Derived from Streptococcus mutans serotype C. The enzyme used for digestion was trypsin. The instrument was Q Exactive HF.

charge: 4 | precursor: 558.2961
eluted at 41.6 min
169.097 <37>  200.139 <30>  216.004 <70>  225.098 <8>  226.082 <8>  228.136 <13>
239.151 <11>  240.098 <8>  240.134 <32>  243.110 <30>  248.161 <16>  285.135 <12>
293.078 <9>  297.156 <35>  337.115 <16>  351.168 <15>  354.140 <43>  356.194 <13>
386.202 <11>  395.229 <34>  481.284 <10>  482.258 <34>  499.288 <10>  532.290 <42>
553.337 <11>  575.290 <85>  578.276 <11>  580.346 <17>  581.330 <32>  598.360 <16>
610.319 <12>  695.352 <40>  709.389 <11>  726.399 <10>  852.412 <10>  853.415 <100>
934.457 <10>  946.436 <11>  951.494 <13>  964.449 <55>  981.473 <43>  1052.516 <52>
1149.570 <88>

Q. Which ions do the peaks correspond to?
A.
248.161,y2
395.229,y3
532.290,y4
695.352,y5
853.415,y7
981.473,y8
1052.516,y9
1149.570,y10
575.290,y10^2
386.202,b3
499.288,b4
598.360,b5
964.449,y8-NH3
239.151,b2-H2O
240.134,b2-NH3
481.284,b4-H2O
482.258,b4-NH3
580.346,b5-H2O
581.330,b5-NH3
709.389,b6-NH3
951.494,b8-NH3
169.097,int. PA
200.139,int. VQ-CO
228.136,int. VQ
243.110,int. QN
285.135,int. HF
297.156,int. PAQ
356.194,int. VQQ

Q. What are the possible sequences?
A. QKEIVQQNLPAQGTYHFTK, near certain, 99%